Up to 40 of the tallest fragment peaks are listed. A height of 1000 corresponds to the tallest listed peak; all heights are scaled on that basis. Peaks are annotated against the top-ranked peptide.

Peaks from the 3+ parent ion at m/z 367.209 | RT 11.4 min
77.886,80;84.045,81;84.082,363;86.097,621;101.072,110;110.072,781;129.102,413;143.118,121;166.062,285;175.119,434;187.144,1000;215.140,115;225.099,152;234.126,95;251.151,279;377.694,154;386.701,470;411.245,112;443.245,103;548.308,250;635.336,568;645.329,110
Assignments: 175.119 (y1+ +R); 411.245 (y3+ +VH); 548.308 (y4+ +H); 635.336 (y5+ +S); 386.701 (y6++ +H); 443.245 (y7++ +I); 215.140 (b2+ +TL); 377.694 (y6-H2O++); 187.144 (a2+); 225.099 (internal-HS); 251.151 (internal-IH); 86.097 (imm(L/I)); 110.072 (imm(H))
Top hit: TLIHSHVHR
P(correct): 0.99
Backbone bonds with an ion: 6 of 8 | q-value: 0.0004 | Observed mass: 1098.605 Da

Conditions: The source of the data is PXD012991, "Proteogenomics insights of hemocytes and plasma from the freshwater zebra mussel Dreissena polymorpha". Biological source: Dreissena polymorpha. The proteins underwent trypsin digestion. What were the spectra measured on? Q Exactive.